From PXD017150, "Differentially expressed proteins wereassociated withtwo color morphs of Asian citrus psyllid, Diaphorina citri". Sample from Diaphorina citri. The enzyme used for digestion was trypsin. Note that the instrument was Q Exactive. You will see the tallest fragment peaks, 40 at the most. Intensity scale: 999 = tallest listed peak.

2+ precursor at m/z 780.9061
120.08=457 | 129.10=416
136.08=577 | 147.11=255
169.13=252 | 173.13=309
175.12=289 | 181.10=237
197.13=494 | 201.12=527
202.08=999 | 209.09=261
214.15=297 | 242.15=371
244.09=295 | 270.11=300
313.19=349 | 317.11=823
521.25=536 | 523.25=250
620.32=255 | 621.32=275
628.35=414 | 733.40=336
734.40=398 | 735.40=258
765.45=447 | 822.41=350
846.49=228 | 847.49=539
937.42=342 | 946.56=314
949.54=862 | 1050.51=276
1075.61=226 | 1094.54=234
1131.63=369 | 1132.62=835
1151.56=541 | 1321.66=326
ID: NSDIGEVLLVGGMTR [0.99]
Error: -0.1 ppm
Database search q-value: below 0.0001
From protein: Heat shock 70 kDa protein cognate 5 isoform X1 (LOC103513529, A0A1S4EGT6)
Position in protein: 382-396
Species: Diaphorina citri
Labelled peaks: y1 = 175.12 | b2 = 202.08 | b3 = 317.11 | y5 = 521.25 | y6 = 620.32 | y7 = 733.40 | y8 = 846.49 | y11 = 1131.63